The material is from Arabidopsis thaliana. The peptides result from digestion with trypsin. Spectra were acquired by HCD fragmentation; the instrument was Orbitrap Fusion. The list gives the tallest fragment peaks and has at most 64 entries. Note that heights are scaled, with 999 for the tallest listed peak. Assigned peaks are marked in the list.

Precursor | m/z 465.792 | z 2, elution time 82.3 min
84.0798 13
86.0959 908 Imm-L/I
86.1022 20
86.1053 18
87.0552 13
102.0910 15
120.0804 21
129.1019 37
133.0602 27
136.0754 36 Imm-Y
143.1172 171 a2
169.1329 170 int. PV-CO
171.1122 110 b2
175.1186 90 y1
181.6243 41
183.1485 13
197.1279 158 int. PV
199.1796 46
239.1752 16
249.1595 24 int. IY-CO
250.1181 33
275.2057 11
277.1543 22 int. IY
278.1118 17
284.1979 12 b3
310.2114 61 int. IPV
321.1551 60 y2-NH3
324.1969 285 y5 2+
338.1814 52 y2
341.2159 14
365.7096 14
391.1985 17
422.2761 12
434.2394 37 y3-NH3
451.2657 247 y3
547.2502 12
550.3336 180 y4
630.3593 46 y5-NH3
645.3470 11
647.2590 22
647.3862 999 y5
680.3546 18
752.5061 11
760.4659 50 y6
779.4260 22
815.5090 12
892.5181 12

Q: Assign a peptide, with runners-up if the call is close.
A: GLIPVIYR
Est. probability: 99%

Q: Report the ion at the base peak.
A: m/z 647.3862 is due to y5, that is, the last 5 residues (PVIYR), charge 1+.

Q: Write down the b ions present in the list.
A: b2 and b3.

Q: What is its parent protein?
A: Expansin-B3 (EXPB3, Q9M0I2), residues 146 to 153; it is shared, with other genes numbering 2.